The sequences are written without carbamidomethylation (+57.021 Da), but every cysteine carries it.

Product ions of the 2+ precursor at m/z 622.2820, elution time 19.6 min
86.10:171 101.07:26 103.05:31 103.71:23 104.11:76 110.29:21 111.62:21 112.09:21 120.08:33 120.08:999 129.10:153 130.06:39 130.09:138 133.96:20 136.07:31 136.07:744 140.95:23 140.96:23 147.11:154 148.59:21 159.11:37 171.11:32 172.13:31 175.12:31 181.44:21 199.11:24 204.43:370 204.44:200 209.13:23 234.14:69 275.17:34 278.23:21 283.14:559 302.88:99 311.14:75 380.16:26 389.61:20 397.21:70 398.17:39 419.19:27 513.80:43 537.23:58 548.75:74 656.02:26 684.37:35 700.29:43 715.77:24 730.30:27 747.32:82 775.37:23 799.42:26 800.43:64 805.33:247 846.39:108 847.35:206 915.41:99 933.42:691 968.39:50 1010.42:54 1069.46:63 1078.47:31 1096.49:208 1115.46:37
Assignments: imm(F) = 120.08; y(1)-H2O+ = 129.10; y(1)-NH3+ = 130.09; imm(Y) = 136.07; y(1)+ = 147.11; y(2)+ = 234.14; a(2)+ = 283.14; b(2)+ = 311.14; b(3)-H2O+ = 380.16; y(3)+ = 397.21; b(3)+ = 398.17; y(9)++ = 548.75; y(6)-NH3+ = 730.30; y(6)+ = 747.32; y(7)+ = 846.39; b(7)+ = 847.35; y(8)-H2O+ = 915.41; y(8)+ = 933.42; b(8)+ = 1010.42; y(9)-H2O+ = 1078.47; y(9)+ = 1096.49
Proposed sequence: FYSVNVDYSK + a sodium ion in place of a proton (+21.982 Da) (site open), probability 90%
From protein: Cytochrome c oxidase subunit NDUFA4 (Ndufa4, Q62425); Observed mass: 1242.549 Da

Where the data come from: Source species: Mus musculus. Sample details: genotype: wild type; treatment: anti-DBT antibody pull-down. The protease here was trypsin. Precursors were fragmented using HCD; instrument: Q Exactive.